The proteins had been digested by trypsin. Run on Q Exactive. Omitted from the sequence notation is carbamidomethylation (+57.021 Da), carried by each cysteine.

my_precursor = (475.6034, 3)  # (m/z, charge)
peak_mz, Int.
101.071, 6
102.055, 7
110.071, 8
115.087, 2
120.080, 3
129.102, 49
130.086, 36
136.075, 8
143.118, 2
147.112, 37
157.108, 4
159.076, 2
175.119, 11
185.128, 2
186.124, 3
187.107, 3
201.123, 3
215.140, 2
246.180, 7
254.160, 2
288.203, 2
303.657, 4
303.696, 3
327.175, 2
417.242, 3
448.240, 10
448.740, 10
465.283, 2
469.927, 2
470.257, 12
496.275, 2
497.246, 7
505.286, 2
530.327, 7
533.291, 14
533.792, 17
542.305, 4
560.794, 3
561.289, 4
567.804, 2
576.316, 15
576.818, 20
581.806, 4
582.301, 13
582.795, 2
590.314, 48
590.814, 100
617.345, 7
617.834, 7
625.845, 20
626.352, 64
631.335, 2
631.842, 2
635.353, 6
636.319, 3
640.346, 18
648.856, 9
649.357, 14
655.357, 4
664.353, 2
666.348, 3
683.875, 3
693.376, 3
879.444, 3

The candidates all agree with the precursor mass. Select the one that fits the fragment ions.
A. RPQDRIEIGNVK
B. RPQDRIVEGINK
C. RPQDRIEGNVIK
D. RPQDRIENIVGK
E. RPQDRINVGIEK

The answer is RPQDRIEIGNVK, option A. Matched b and y fragment ions: 10 for A, 4 for B, 6 for C, 6 for D and 4 for E.

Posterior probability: 99%
Ion assignments: 101.071: Imm-Q | 102.055: Imm-E | 129.102: y1-H2O | 130.086: y1-NH3 | 147.112: y1 | 246.180: y2 | 254.160: b2 | 327.175: b5^2 | 417.242: y4 | 448.240: b7^2 | 448.740: b7^2 iso1 | 469.927: precursor-NH3^3 | 497.246: b4 | 530.327: y5 | 533.291: b9^2 | 533.792: b9^2 iso1 | 590.314: b10^2 | 625.845: y11-H2O^2 | 631.335: b11-NH3^2 | 631.842: b11-NH3^2 iso1 | 636.319: b5-NH3